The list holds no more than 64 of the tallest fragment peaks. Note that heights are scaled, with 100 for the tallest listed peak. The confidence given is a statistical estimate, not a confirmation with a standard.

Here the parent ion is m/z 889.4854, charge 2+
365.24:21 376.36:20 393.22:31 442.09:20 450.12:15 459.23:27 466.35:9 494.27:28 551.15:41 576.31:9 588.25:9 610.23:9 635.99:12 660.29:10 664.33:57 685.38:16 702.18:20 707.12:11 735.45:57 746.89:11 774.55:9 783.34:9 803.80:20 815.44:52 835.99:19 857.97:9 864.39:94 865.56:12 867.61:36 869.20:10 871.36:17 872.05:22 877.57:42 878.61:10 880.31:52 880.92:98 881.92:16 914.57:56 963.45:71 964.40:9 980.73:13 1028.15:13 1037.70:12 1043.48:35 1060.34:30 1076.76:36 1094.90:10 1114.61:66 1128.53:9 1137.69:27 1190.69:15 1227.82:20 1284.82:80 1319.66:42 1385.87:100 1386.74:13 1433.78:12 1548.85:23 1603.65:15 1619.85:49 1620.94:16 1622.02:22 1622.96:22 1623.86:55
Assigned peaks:
365.24 a1
393.22 b1
459.23 y4
466.35 a2
494.27 b2
551.15 b3
588.25 y5
664.33 b4
735.45 b5
815.44 y7
864.39 b6
865.56 b6 isotope
880.92 precursor-H2O^2+
914.57 y8
963.45 b7
964.40 b7 isotope
1043.48 y9
1114.61 y10
1190.69 b9
1284.82 y12
1319.66 b10
1385.87 y13
1386.74 y13 isotope
1433.78 b11
Candidate: [TMT6plex]-YTGLAEVLNENLGR, near certain, 99%
Chemical formula: C75[13C]4H129N20[15N]O25; Theoretical neutral mass: 1776.9573 Da; Precursor mass error: -0.6 ppm; Explained intensity: 56%; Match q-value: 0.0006; Source protein: GPR1/FUN34/yaaH family protein (PAPYR_6476, A0ABQ8UF80); Taxon: Paratrimastix pyriformis; Stretches of unproven order: L8-N9, L12-R14

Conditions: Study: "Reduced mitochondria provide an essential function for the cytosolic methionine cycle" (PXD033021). Origin (species): Paratrimastix pyriformis. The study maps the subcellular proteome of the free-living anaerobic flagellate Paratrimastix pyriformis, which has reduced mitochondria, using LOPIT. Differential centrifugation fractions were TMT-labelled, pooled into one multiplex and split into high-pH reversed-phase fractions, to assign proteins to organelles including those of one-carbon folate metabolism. Conditions of this sample: material: cells; tmt channels: differential centrifugation subcellular fractions (LOPIT). Proteins were subjected to digestion with trypsin. The peptide ions were fragmented by CID; the mass spectrometer was Orbitrap Fusion. MS2 resolution: low (0.5 m/z tolerance).